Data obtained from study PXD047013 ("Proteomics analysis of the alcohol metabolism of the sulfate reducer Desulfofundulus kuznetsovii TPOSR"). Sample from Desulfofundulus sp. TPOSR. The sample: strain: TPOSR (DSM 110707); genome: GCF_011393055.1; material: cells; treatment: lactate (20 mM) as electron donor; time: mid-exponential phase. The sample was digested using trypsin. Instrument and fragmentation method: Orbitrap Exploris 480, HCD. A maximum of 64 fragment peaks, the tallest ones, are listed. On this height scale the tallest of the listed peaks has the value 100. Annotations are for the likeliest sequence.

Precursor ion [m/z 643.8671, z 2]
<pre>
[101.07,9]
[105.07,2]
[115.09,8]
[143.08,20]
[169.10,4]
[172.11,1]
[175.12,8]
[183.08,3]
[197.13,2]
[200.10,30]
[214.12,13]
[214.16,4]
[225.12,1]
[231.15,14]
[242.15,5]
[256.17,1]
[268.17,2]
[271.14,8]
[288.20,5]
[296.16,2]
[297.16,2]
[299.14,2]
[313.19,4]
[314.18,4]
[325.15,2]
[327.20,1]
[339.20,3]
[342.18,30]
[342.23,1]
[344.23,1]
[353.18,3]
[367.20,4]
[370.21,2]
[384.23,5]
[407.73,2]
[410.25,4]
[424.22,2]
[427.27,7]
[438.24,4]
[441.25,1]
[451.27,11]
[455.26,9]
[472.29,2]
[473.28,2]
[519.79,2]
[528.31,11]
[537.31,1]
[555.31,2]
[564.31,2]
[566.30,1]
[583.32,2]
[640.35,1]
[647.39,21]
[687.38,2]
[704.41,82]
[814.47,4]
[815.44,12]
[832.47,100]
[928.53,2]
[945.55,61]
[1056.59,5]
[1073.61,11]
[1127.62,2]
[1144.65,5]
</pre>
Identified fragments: 175.12 is y(1) +R, 288.20 is y(2) +I, 451.27 is y(3) +Y, 647.39 is y(5) +PV, 704.41 is y(6) +G, 832.47 is y(7) +Q, 945.55 is y(8) +I, 473.28 is y(8)++, 1073.61 is y(9) +Q, 537.31 is y(9)++, 1144.65 is y(10) +A, 143.08 is b(2) +AA, 214.12 is b(3) +A, 342.18 is b(4) +Q, 455.26 is b(5) +I, 583.32 is b(6) +Q, 640.35 is b(7) +G, 687.38 is y(6)-NH3, 815.44 is y(7)-NH3, 928.53 is y(8)-NH3, 1056.59 is y(9)-NH3, 1127.62 is y(10)-NH3, 564.31 is y(10)-NH3++, 325.15 is b(4)-NH3, 438.24 is b(5)-NH3, 566.30 is b(6)-NH3, 115.09 is a(2), 314.18 is a(4), 427.27 is a(5), 172.11 is int. AQ-CO, 197.13 is int. PV, 200.10 is int. AQ, 214.16 is int. QI-CO, 242.15 is int. QI, 271.14 is int. AAQ, 313.19 is int. AQI, 370.21 is int. QIQ, 384.23 is int. AAQI, 441.25 is int. AQIQ, 101.07 is immonium Q
Possible sequences:
1) AAAQIQGPVYIR, probability 0.99
Elemental formula: C58H95N17O16
Share of listed intensity explained: 87%
Backbone bonds with an ion: 9 of 11
Protein: Transketolase (SAMN02745219_00566, A0A1M6C240)
Residues: 150-161
Measured neutral mass: 1285.720 Da
Residues the ladder does not order: P8-V9